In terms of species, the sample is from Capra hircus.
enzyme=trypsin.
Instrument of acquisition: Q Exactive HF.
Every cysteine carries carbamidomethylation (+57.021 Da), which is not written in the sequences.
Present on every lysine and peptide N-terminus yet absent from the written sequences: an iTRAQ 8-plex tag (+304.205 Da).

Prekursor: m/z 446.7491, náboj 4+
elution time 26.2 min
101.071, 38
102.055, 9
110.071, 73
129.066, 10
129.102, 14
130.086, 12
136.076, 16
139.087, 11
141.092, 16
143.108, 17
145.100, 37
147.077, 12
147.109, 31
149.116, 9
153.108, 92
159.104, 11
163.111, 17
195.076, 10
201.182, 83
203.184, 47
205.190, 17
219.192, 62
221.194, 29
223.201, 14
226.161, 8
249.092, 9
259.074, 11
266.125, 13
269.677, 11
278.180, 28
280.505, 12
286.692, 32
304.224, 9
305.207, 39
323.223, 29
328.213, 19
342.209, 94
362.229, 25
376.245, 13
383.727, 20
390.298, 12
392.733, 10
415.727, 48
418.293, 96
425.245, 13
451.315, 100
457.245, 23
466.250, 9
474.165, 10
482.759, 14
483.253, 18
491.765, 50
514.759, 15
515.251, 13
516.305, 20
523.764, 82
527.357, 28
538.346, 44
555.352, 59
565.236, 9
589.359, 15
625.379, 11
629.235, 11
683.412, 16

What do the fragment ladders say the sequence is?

Taking the precursor at m/z 446.7491 with its charge of 4+, we get a neutral mass of 1782.967 Da.

The y-ion series, read from the C-terminus, with a start of 19.018 (water plus a proton):
y1 451.315: +432.297 = K(+304.21)
y2 538.346: +87.031 = S
y3 625.379: +87.033 = S
The whole peptide (MH+) lies 1158.60 above the last y ion, matching a gap that this step does not resolve

b series read N-terminus first; origin at a proton (1.007):
b1 418.293: +417.286 = L/I with the terminal +304.21
b2 555.352: +137.059 = H
b3 683.412: +128.060 = Q

Between the cleavages of b 683.412 and y 625.379, by the precursor mass: 476.19 = a gap that this step does not resolve

Together the steps give LHQ[gap 476.19]SSK, with each open stretch written as its mass. Leu and Ile weigh the same, so both are written L.

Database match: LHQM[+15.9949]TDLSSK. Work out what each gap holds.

476.19 Da is M[+15.9949]TDL, whose residues add up to 476.194.
Calculated mass 1782.976 Da; observed 1782.967 Da.

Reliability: 99%
Labelled peaks: 451.315 y1 +K | 226.161 y1++ | 538.346 y2 +S | 269.677 y2++ | 625.379 y3 +S | 418.293 b1 +L | 555.352 b2 +H | 278.180 b2++ | 683.412 b3 +Q | 342.209 b3++ | 415.727 b4++ +M[+15.9949] | 466.250 b5++ +T | 523.764 b6++ +D | 457.245 b5-H2O++ | 514.759 b6-H2O++ | 515.251 b6-NH3++ | 390.298 a1 | 527.357 a2 | 266.125 int. HQ | 101.071 immonium Q | 110.071 immonium H